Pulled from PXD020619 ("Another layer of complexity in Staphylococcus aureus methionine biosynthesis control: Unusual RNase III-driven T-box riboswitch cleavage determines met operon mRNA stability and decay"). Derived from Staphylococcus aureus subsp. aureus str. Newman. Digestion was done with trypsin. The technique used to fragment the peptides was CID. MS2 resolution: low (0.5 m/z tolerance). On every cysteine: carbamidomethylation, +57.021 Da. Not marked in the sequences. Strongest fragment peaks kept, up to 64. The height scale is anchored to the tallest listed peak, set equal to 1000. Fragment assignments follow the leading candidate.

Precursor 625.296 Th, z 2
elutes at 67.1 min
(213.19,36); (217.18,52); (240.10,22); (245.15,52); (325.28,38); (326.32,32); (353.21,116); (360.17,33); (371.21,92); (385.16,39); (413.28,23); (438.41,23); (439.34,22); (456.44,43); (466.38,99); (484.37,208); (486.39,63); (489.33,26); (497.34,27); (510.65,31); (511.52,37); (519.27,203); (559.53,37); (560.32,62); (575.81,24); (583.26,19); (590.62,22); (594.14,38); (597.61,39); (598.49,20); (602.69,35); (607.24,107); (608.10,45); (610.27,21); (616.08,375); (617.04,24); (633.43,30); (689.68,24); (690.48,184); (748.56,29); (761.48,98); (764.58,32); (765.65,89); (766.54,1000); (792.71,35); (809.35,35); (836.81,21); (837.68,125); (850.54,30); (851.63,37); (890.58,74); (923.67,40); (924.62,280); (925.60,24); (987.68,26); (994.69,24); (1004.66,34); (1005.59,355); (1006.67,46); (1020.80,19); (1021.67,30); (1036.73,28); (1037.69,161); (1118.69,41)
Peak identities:
a2: 217.18
b2: 245.15
b3: 360.17
y4: 486.39
b4: 489.33
b5: 560.32
p-H2O^2: 616.08
y5: 633.43
y6: 690.48
y7: 761.48
b7: 764.58
y8: 890.58
y9: 1005.59
y9 13C: 1006.67
y10: 1118.69
First choice: MLDEAGFTETK[+8.0142]
Probability correct: 99%
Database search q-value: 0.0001
Protein match: Nicotinate phosphoribosyltransferase (nadC, A0A0H3K9A0)
Location: 276-286
Neutral mass: 1248.577 Da